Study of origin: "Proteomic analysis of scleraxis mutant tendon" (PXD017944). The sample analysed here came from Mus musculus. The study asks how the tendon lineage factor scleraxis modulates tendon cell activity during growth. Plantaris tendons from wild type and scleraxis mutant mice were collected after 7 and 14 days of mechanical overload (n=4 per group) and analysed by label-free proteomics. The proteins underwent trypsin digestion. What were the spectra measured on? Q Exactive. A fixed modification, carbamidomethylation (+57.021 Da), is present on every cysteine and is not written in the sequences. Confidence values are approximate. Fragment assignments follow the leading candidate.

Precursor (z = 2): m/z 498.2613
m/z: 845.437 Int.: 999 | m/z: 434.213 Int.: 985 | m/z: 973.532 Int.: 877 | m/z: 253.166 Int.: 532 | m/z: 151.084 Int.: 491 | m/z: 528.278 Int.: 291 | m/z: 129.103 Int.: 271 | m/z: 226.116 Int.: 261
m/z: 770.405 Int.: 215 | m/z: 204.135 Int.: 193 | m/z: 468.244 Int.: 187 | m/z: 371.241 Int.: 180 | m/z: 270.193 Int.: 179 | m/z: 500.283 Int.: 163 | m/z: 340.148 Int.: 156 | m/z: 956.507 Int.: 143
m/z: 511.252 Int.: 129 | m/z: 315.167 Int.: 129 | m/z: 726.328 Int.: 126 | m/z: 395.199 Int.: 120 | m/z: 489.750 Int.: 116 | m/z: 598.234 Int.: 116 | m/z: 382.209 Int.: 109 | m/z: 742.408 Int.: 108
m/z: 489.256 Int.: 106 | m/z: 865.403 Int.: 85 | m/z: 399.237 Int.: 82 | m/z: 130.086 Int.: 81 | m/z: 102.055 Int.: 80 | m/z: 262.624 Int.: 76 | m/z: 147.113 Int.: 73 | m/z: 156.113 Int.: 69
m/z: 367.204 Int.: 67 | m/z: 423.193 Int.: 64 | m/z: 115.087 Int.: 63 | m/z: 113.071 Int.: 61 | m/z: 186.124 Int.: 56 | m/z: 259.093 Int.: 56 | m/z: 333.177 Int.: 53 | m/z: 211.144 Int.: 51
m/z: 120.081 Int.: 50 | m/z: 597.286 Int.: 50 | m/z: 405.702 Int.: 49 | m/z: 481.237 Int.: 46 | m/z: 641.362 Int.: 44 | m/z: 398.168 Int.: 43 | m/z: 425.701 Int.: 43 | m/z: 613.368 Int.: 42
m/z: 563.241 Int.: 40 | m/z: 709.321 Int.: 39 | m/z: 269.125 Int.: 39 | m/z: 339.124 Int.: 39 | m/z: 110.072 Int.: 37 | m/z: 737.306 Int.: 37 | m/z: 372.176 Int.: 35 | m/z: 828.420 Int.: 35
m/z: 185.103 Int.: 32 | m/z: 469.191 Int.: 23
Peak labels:
m/z 147.113: y1
m/z 204.135: y2
m/z 468.244: y4
m/z 597.286: y5
m/z 726.328: y6
m/z 270.193: b2
m/z 399.237: b3
m/z 528.278: b4
m/z 641.362: b5
m/z 129.103: y1-18
m/z 130.086: y1-17
m/z 186.124: y2-18
m/z 865.403: y7-17
m/z 253.166: b2-17
m/z 382.209: b3-17
m/z 511.252: b4-17
m/z 371.241: a3
m/z 500.283: a4
m/z 613.368: a5
m/z 489.256: prec-18(2+)
m/z 489.750: prec-17(2+)
m/z 372.176: int(EEI)
m/z 102.055: E immonium
Sequences that fit:
1) LREEIEGK + a sodium ion in place of a proton (+21.982 Da) (site open) | high
Protein: Periostin (Postn, Q62009)
Location: 124-131
Neutral mass: 994.508 Da